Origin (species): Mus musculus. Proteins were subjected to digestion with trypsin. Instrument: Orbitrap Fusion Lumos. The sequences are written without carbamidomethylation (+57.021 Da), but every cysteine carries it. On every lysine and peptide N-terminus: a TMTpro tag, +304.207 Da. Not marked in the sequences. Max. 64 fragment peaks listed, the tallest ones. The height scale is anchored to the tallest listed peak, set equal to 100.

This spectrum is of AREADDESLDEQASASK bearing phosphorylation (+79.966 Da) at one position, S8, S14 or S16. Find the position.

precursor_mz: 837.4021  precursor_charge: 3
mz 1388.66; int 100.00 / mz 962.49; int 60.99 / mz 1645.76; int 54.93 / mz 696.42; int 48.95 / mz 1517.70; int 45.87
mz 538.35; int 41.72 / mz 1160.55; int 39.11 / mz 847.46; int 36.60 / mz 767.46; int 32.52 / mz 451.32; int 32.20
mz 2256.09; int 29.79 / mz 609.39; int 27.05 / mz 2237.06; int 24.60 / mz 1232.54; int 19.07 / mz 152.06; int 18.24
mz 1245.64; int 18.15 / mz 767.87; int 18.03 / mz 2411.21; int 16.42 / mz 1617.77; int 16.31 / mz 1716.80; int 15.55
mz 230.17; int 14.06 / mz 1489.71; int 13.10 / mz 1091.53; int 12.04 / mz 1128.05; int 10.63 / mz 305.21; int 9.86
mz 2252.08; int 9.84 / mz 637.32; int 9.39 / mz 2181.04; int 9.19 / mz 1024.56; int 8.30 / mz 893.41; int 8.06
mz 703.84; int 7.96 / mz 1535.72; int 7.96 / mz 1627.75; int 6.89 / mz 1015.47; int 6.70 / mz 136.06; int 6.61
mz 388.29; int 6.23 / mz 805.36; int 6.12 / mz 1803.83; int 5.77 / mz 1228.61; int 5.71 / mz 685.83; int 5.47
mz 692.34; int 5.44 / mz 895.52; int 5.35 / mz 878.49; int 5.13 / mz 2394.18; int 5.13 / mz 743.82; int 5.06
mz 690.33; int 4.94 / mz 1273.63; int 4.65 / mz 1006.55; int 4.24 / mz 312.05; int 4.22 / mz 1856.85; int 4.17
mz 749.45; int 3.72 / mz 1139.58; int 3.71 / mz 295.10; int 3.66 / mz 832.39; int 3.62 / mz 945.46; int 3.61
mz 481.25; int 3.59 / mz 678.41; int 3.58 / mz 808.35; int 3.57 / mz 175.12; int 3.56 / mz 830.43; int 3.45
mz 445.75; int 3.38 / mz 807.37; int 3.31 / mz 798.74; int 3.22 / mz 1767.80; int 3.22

S8 is the modified position, so the peptide reads AREADDES[Phospho]LDEQASASK. Supporting ion data: y4 at 696.42, y5 at 767.46 and y7 at 1024.56. Fit: S8, not S14. Placement on S8 fits y2 at 538.35, y4 at 696.42 and y5 at 767.46; placement on S16 does not.

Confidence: 99%
Fragment assignments: y1 (451.32); y2 (538.35); y3 (609.39); y4 (696.42); y5 (767.46); y6 (895.52); y7 (1024.56); y8 (1139.58); b5 (847.46); b6 (962.49); b7 (1091.53); b10 2+ (743.82); b11 2+ (808.35); y4-H2O (678.41); y5-H2O (749.45); y6-NH3 (878.49); y7-H2O (1006.55); b5-NH3 (830.43); b6-NH3 (945.46); b8-H3PO4 (1160.55); b9-H3PO4 (1273.63); b9-H3PO4 2+ (637.32); b10-H3PO4 (1388.66); b11-H3PO4 (1517.70); b12-H3PO4 (1645.76); b13-H3PO4 (1716.80); b14-H3PO4 (1803.83); tag ion (305.21)